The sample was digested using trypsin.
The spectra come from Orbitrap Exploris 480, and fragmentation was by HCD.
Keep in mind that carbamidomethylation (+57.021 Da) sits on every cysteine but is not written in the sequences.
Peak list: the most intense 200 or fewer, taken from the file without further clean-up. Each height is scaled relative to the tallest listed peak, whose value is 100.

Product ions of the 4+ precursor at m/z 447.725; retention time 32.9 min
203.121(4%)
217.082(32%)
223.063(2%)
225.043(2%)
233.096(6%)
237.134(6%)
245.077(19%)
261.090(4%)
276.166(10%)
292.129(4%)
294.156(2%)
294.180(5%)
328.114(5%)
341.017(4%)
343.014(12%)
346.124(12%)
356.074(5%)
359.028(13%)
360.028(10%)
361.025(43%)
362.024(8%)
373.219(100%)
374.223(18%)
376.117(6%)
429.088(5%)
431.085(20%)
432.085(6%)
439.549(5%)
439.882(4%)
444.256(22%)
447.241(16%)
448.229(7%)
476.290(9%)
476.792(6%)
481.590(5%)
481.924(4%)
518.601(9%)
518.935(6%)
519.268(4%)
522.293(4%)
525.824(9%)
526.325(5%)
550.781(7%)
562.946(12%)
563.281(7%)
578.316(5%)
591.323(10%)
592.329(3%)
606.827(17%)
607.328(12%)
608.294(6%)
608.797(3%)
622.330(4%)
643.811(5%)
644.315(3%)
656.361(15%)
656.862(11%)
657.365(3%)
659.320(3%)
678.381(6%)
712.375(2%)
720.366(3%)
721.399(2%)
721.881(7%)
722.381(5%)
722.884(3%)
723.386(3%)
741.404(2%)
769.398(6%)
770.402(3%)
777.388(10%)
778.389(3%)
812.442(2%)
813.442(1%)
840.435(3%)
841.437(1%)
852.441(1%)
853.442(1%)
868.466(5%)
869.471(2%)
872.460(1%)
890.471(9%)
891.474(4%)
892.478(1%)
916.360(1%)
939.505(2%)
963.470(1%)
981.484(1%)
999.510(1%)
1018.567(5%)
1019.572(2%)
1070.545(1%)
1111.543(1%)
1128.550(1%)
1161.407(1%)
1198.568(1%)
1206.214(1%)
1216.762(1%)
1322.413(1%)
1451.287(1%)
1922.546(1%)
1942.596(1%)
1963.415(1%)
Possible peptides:
#1 TDEMVGHKLGEFAPTR: very strong, 99%
Mods: none
Molecular formula: C77H122N22O25S
Calculated monoisotopic mass: 1786.8672 Da
Share of listed intensity explained: 55%
Bond coverage: 14 of 15
Precursor neutral mass: 1786.871 Da
Order not shown by the fragments: T15-R16
Fragment ions:
276.166,y2
373.219,y3
444.256,y4
591.323,y5
720.366,y6
777.388,y7
890.471,y8
1018.567,y9
578.316,y10++
606.827,y11++
656.361,y12++
721.881,y13++
481.590,y13+++
562.946,y15+++
217.082,b2
346.124,b3
872.460,y8-H2O
328.114,b3-H2O
233.096,internal EM-CO
245.077,internal DE
261.090,internal EM
294.156,internal VGH
376.117,internal DEM
374.223,y3 iso1
481.924,y13+++ iso1
563.281,y15+++ iso1
592.329,y5 iso1
607.328,y11++ iso1
656.862,y12++ iso1
657.365,y12++ iso2
722.381,y13++ iso1
722.884,y13++ iso2
723.386,y13++ iso3
778.389,y7 iso1
891.474,y8 iso1
892.478,y8 iso2
1019.572,y9 iso1